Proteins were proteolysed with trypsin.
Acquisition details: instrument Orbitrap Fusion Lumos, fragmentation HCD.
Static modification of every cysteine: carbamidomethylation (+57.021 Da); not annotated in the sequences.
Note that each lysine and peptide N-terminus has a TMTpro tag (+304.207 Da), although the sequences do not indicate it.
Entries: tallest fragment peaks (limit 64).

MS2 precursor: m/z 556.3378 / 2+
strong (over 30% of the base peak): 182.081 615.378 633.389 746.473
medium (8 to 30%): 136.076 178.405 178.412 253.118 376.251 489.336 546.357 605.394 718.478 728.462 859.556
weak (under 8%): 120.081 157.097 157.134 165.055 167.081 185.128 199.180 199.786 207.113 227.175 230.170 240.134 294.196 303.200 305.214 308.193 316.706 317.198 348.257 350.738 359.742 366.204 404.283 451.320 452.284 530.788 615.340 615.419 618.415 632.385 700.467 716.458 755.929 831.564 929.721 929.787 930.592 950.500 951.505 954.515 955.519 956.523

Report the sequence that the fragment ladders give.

The precursor m/z of 556.3378 at charge 2+ translates to a neutral mass of 1110.661 Da.

The y ions, taken from the C-terminus, build up from water plus a proton (19.018):
y1 182.081: +163.063 = Y
y2 253.118: +71.037 = A
y3 366.204: +113.086 = L/I
The last y ion falls 745.46 short of MH+, which corresponds to a gap, left open

The b ladder begins at 1.007 (a proton) and is read from the N-terminus:
b1 376.251: +375.244 = A with the terminal +304.21
b2 489.336: +113.085 = L/I
b3 546.357: +57.021 = G
b4 633.389: +87.032 = S
b5 746.473: +113.084 = L/I
b6 859.556: +113.083 = L/I
b7 930.592: +71.036 = A
From: last b ion; to: whole peptide (MH+ - H2O); difference: 163.07 = Y

We match the spectrum to ALGSILAY, calculated mass 1110.661 Da. The masses do not tell L from I, so that choice is not read from the ladders.

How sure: 0.99
Matched peaks: 746.473 b5, 633.389 b4, 615.378 b4-H2O, 182.081 y1, 728.462 b5-H2O, 253.118 y2, 718.478 a5, 376.251 b1, 859.556 b6, 546.357 b3, 489.336 b2, 136.076 immonium Y, 605.394 a4, 157.134 LA-CO internal, 185.128 LA internal, 930.592 b7, 305.214 cleaved tag, 831.564 a6, 227.175 IL internal, 348.257 a1, 199.180 IL-CO internal, 366.204 y3